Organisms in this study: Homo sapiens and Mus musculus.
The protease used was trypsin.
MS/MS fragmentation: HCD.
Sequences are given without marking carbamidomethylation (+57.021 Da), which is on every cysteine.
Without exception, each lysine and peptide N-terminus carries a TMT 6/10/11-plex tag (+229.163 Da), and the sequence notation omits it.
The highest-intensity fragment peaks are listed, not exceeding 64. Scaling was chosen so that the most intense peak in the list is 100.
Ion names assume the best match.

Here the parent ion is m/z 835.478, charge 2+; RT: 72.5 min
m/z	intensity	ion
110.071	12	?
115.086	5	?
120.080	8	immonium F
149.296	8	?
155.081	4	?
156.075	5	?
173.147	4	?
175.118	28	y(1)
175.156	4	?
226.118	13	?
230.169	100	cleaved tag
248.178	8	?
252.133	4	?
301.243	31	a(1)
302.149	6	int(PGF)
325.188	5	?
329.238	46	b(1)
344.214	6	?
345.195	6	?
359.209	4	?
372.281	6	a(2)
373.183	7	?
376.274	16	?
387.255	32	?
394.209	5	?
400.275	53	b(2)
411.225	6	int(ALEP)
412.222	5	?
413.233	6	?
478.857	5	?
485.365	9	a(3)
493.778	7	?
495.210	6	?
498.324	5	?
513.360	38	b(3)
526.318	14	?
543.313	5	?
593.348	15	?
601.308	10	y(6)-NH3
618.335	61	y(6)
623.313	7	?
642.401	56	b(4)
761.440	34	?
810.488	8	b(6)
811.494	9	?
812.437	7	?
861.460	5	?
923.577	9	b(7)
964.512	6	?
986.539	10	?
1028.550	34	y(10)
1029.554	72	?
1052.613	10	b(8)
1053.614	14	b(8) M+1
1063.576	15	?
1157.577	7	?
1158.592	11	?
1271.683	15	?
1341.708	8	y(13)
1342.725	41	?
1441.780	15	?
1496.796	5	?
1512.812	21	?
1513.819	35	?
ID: VALEPALEPGFAAR
Confidence: very strong, 99%
Calculated mass: 1668.9402 Da
Matched intensity: 50%
Backbone bonds with an ion: 8 of 13
Protein: Protein phosphatase 1 regulatory subunit 3E (Ppp1r3e, Q8BRJ4)
Position in protein: 143-156
Taxon: Mus musculus
Measured neutral mass: 1668.941 Da
Stretches of unproven order: P5-A6, P9-A13